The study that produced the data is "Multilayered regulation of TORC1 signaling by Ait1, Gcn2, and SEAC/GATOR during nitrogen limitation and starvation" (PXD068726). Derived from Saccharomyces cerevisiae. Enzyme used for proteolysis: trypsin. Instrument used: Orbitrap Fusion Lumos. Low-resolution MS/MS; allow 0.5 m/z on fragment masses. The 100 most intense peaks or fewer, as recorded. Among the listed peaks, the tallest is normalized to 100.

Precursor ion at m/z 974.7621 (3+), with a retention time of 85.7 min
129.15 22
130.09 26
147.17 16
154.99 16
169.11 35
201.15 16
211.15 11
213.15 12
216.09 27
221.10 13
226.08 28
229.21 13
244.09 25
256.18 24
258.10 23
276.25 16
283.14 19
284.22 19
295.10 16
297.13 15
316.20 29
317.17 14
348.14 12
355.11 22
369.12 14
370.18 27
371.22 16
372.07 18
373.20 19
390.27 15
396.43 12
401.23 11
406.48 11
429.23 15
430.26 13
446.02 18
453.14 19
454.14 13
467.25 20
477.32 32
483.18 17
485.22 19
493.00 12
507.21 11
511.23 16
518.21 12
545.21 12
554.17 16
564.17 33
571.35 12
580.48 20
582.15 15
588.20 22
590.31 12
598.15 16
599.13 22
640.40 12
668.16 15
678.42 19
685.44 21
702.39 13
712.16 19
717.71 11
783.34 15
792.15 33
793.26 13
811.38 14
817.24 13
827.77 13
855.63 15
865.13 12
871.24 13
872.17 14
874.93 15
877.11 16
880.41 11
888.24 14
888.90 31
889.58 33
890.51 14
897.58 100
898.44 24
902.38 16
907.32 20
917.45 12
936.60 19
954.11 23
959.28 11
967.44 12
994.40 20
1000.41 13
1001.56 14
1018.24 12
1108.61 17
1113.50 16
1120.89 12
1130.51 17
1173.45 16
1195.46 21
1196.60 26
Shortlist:
1) SQDQENPAFLPGTNNNSNSNN(deam)NSSNEK (about even, 55%)
2) SQDQENPAFLPGTNNNSNSN(deam)NNSSNEK (less likely, 35%)
3) SQDQENPAFLPGTNNNSNSNNN(deam)SSNEK (less likely, 10%)
Protein match: Signal recognition particle subunit SEC65 (SEC65, P29478)
Residues: 42-68
Taxon: Saccharomyces cerevisiae
Measured neutral mass: 2921.264 Da
Ion assignments for the first candidate: 564.17 y5, 477.32 y4, 216.09 b2, 130.09 y1-NH3, 258.10 y2-H2O, 588.20 b5, 1195.46 y11, 907.32 y8, 994.40 y9, 373.20 y3-NH3, 678.42 y6, 1130.51 b10, 147.17 y1, 1113.50 b10-NH3, 276.25 y2, 390.27 y3, 1000.41 b9-NH3